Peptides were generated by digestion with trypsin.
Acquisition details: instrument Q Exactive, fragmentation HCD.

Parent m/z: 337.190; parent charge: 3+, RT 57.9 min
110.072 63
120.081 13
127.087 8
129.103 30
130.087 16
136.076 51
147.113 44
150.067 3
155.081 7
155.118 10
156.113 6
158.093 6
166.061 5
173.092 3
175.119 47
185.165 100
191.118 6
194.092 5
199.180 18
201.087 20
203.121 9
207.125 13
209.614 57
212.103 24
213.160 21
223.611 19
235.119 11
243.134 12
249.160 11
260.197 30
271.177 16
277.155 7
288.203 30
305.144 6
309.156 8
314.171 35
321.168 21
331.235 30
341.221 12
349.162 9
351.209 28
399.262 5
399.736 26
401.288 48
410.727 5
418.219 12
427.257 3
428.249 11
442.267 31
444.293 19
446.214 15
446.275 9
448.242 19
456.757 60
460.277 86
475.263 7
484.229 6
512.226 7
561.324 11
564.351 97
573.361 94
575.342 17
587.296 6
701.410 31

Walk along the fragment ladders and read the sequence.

With a charge of 3+, the precursor at m/z 337.190 amounts to 1008.548 Da as a neutral molecule.

From a start of water plus a proton (19.018), the y ions read from the C-terminal end:
y1 175.119: +156.101 = R
y2 288.203: +113.084 = L/I
y3 401.288: +113.085 = L/I
y4 564.351: +163.063 = Y
y5 701.410: +137.059 = H
From the final y ion to the full peptide (MH+): 308.15 = an unassigned stretch

We read the b series from the N-terminus, starting from a proton (1.007):
b2 155.081: +154.074 = a gap that could be G + P
b3 212.103: +57.022 = G
b4 309.156: +97.053 = P
b5 446.214: +137.058 = H

Partial sequence: <154.074>GPHYLLR. Any L could be I.

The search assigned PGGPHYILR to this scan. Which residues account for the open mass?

PG accounts for the 154.074 gap (calc. 154.074).
Total: 1008.550 Da calculated, 1008.548 Da from the precursor.

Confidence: 99%
Matched peaks: 175.12 (y1); 288.20 (y2); 401.29 (y3); 564.35 (y4); 701.41 (y5); 351.21 (y5^2); 399.74 (y6^2); 428.25 (y7^2); 456.76 (y8^2); 155.08 (b2); 212.10 (b3); 309.16 (b4); 446.21 (b5); 223.61 (b5^2); 305.14 (b6^2); 158.09 (y1-NH3); 271.18 (y2-NH3); 448.24 (y8-NH3^2); 194.09 (b3-H2O); 127.09 (a2); 418.22 (a5); 207.13 (int. PH-CO); 235.12 (int. PH); 249.16 (int. YI-CO); 277.16 (int. YI); 349.16 (int. GGPH); 110.07 (immonium H); 136.08 (immonium Y)